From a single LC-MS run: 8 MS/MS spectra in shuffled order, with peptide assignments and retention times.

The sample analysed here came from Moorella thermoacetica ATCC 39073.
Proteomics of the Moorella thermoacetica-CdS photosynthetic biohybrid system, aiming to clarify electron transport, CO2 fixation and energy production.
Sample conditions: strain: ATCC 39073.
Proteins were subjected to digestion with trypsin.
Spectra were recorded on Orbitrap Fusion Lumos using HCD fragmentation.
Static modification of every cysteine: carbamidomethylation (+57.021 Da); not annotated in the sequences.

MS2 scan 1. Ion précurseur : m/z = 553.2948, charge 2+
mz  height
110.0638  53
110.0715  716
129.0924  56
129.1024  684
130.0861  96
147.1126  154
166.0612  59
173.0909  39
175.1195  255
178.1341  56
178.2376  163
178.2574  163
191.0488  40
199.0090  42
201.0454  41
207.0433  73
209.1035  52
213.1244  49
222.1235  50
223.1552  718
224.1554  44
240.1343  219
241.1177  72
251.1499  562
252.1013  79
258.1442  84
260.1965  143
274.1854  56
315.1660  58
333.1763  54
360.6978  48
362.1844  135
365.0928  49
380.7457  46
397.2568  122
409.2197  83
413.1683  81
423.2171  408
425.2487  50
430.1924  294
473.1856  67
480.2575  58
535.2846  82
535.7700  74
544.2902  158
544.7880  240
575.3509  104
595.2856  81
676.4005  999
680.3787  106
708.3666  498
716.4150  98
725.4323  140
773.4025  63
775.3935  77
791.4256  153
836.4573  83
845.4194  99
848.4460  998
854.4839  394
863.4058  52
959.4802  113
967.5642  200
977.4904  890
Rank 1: KEGN(deam)TSTIVR [99%]
Peak labels:
- 175.1195: y1
- 274.1854: y2
- 575.3509: y5
- 676.4005: y6
- 791.4256: y7
- 848.4460: y8
- 977.4904: y9
- 258.1442: b2
- 315.1660: b3
- 430.1924: b4
- 959.4802: y9-H2O
- 240.1343: b2-H2O
- 241.1177: b2-NH3
- 413.1683: b4-NH3
- 544.2902: precursor-H2O 2+
- 544.7880: precursor-NH3 2+
Eluted at 14.9 min

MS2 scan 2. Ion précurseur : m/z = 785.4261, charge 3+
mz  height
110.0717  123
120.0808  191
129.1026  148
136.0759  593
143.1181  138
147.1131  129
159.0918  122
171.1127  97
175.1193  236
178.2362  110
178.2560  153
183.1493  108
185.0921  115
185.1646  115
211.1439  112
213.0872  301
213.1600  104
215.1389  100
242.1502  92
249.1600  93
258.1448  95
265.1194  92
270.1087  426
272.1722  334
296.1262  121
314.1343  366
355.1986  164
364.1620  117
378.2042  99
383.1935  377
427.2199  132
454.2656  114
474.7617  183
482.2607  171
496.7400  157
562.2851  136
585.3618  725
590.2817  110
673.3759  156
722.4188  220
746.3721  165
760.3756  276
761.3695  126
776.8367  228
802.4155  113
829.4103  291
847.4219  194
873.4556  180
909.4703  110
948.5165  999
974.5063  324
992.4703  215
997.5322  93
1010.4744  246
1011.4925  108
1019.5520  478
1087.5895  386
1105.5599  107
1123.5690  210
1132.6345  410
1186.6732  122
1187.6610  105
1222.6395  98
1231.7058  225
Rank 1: PDTLYGVTYLVLAPEHPLVEK [99%]
Peak labels:
- 147.1131: y1
- 585.3618: y5
- 722.4188: y6
- 948.5165: y8
- 474.7617: y8 2+
- 1019.5520: y9
- 1132.6345: y10
- 1231.7058: y11
- 213.0872: b2
- 314.1343: b3
- 427.2199: b4
- 590.2817: b5
- 746.3721: b7
- 847.4219: b8
- 1123.5690: b10
- 1222.6395: b11
- 129.1026: y1-H2O
- 258.1448: y2-H2O
- 296.1262: b3-H2O
- 829.4103: b8-H2O
- 992.4703: b9-H2O
- 1105.5599: b10-H2O
- 185.0921: a2
- 562.2851: a5
- 183.1493: PL-CO internal
- 185.1646: LV-CO internal
- 211.1439: PL internal
- 213.1600: LV internal
- 215.1389: TL internal
- 265.1194: TY internal
- 364.1620: PEH internal
- 378.2042: TLY internal
- 110.0717: imm. H
- 136.0759: imm. Y
Eluted at 100.8 min

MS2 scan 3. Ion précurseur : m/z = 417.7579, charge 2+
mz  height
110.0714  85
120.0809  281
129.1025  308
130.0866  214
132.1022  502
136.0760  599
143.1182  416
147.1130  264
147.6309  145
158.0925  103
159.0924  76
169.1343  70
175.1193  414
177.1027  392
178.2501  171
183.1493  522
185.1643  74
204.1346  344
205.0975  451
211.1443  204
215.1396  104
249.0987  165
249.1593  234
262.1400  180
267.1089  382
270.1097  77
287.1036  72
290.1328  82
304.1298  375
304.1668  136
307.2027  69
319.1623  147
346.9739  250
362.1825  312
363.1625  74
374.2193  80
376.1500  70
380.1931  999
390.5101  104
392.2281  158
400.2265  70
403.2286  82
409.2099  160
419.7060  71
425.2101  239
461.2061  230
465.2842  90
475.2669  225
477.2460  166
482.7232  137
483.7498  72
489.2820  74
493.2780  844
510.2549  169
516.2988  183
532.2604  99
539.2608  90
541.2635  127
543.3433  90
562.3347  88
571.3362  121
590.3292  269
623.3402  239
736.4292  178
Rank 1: EHLLPLL [95%]
Peak labels:
- 132.1022: y1
- 267.1089: b2
- 380.1931: b3
- 493.2780: b4
- 590.3292: b5
- 249.0987: b2-H2O
- 362.1825: b3-H2O
- 475.2669: b4-H2O
- 465.2842: a4
- 562.3347: a5
- 110.0714: imm. H
Eluted at 83.5 min

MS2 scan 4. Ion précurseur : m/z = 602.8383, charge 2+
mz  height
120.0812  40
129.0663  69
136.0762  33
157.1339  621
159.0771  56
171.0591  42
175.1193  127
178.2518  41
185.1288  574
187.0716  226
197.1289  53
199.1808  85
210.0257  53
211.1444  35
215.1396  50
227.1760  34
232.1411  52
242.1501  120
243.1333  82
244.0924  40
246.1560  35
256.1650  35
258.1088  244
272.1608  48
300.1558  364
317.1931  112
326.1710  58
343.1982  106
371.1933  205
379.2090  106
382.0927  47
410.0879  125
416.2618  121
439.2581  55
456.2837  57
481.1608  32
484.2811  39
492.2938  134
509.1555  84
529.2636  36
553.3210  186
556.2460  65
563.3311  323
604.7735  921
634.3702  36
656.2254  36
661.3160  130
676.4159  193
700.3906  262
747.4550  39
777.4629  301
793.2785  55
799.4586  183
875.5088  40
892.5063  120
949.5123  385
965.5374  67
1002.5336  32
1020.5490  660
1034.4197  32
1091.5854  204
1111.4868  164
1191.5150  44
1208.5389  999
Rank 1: LAAGDTLALFGR [99%]
Peak labels:
- 175.1193: y1
- 232.1411: y2
- 379.2090: y3
- 492.2938: y4
- 563.3311: y5
- 676.4159: y6
- 777.4629: y7
- 949.5123: y9
- 1020.5490: y10
- 1091.5854: y11
- 185.1288: b2
- 256.1650: b3
- 529.2636: b6
- 1002.5336: y10-H2O
- 157.1339: a2
- 244.0924: AGD internal
- 120.0812: imm. F
Eluted at 83.8 min

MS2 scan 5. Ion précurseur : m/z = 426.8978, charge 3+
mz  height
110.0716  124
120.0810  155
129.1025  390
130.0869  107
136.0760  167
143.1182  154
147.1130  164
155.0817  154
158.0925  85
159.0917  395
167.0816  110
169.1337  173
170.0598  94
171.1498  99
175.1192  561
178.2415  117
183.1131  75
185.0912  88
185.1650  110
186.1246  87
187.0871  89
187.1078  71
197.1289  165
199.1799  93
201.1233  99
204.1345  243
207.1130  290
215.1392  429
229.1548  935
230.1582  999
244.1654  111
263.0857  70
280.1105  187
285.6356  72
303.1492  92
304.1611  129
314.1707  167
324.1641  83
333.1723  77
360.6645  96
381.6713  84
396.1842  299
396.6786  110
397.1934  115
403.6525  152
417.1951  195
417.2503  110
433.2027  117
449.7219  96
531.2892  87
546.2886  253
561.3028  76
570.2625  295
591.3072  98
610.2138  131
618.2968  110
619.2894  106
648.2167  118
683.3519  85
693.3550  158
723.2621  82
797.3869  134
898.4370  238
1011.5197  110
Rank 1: PGILTNIHEER [99%]
Peak labels:
- 175.1192: y1
- 304.1611: y2
- 433.2027: y3
- 570.2625: y4
- 285.6356: y4 2+
- 683.3519: y5
- 797.3869: y6
- 898.4370: y7
- 449.7219: y7 2+
- 1011.5197: y8
- 591.3072: y10 2+
- 155.0817: b2
- 158.0925: y1-NH3
- 333.1723: y5-H2O 2+
- 110.0716: imm. H
Eluted at 31.9 min

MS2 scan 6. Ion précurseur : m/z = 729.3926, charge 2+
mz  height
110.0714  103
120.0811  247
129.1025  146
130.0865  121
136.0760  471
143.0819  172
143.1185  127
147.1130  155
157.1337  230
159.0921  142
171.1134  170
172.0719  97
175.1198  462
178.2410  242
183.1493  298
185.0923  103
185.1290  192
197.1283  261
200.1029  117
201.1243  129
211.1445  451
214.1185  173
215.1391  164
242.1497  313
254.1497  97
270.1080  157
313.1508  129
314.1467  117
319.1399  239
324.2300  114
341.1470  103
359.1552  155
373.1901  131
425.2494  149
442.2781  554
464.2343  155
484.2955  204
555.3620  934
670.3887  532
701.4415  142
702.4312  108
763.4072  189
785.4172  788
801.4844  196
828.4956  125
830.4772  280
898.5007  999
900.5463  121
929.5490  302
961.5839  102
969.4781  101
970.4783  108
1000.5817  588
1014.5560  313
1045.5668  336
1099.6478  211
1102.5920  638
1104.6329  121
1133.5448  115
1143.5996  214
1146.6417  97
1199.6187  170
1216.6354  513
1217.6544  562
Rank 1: AAVNGFLDDLPVAR [99%]
Peak labels:
- 175.1198: y1
- 442.2781: y4
- 555.3620: y5
- 670.3887: y6
- 785.4172: y7
- 898.5007: y8
- 1045.5668: y9
- 1102.5920: y10
- 1216.6354: y11
- 143.0819: b2
- 242.1497: b3
- 425.2494: y4-NH3
- 1199.6187: y11-NH3
- 143.1185: AV-CO internal
- 171.1134: AV internal
- 172.0719: NG internal
- 183.1493: LP-CO internal
- 197.1283: PV internal
- 211.1445: LP internal
- 214.1185: VN internal
- 319.1399: NGF internal
- 120.0811: imm. F
Eluted at 88.9 min

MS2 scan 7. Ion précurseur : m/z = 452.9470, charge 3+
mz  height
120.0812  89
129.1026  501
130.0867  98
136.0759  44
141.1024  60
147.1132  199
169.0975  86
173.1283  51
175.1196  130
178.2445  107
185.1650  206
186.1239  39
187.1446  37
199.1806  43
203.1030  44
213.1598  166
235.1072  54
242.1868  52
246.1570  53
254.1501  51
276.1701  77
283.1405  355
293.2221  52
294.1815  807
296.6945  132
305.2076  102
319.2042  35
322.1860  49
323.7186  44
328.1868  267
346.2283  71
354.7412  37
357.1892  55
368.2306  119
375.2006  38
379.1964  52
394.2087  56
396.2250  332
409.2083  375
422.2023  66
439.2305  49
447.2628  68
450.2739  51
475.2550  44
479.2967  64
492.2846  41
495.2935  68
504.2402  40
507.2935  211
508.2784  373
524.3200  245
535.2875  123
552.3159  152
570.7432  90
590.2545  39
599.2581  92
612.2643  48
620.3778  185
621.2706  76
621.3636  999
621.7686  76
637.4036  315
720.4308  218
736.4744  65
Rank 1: LKPANLVLVDFK [99%]
Peak labels:
- 147.1132: y1
- 294.1815: y2
- 409.2083: y3
- 508.2784: y4
- 621.3636: y5
- 720.4308: y6
- 242.1868: b2
- 524.3200: b5
- 637.4036: b6
- 319.2042: b6 2+
- 736.4744: b7
- 129.1026: y1-H2O
- 130.0867: y1-NH3
- 276.1701: y2-H2O
- 507.2935: b5-NH3
- 254.1501: b5-NH3 2+
- 620.3778: b6-NH3
- 141.1024: PA-CO internal
- 169.0975: PA internal
- 185.1650: LV-CO internal
- 213.1598: LV internal
- 283.1405: PAN internal
- 328.1868: LVD internal
- 396.2250: PANL internal
- 475.2550: LVDF internal
- 495.2935: PANLV internal
- 120.0812: imm. F
Eluted at 68.8 min

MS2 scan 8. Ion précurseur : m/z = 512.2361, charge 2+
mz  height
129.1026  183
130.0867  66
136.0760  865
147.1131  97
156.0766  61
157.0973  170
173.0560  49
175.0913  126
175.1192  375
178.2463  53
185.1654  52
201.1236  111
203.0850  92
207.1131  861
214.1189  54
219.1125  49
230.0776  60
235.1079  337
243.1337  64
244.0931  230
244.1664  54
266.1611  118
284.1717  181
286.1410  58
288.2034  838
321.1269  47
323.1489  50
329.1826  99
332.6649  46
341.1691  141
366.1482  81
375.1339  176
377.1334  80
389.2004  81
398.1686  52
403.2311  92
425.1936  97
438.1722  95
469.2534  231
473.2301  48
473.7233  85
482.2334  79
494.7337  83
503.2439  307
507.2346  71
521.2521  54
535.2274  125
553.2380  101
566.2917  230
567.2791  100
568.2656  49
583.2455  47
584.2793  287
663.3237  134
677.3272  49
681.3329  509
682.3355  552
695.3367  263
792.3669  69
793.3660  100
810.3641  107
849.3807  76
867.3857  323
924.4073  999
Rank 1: VGGDEYDIR [90%]
Peak labels:
- 175.1192: y1
- 288.2034: y2
- 403.2311: y3
- 566.2917: y4
- 695.3367: y5
- 810.3641: y6
- 867.3857: y7
- 924.4073: y8
- 157.0973: b2
- 214.1189: b3
- 677.3272: y5-H2O
- 849.3807: y7-H2O
- 425.1936: y7-H2O 2+
- 129.1026: a2
- 173.0560: GD internal
- 230.0776: GGD internal
- 136.0760: imm. Y
Eluted at 29.9 min